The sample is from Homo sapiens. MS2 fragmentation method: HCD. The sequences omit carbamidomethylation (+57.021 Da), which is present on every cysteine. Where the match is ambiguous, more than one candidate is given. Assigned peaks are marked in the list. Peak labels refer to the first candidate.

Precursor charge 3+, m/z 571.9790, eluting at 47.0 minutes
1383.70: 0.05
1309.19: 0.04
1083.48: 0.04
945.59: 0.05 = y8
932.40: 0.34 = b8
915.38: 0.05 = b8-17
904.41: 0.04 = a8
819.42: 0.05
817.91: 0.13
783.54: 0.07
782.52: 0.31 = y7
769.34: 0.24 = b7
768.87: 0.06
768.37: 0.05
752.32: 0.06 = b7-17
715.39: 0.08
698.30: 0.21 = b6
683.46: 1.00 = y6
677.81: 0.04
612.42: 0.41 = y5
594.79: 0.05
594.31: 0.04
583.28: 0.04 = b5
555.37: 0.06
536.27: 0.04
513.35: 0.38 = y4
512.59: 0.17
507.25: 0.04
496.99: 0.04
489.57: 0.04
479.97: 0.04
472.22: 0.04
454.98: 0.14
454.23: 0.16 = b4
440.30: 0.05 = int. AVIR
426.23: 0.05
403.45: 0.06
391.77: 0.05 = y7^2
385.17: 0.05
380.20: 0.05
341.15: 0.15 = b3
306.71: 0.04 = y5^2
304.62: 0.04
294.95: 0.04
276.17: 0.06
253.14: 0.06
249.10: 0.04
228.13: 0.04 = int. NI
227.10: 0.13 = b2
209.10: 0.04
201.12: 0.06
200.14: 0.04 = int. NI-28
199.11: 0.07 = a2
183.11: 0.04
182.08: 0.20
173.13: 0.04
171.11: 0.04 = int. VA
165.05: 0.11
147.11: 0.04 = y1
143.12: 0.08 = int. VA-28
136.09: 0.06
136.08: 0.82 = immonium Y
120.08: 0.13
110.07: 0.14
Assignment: PENIEDAYVAVIRPK
Chance of being right: 99%
Modifications: none
Precursor error: +3.2 ppm
Matched intensity: 65%
Protein match: Krev interaction trapped protein 1 (KRIT1, O00522)
Species: Homo sapiens
Neutral mass: 1712.915 Da
Residues the ladder does not order: P1-E2, I12-P14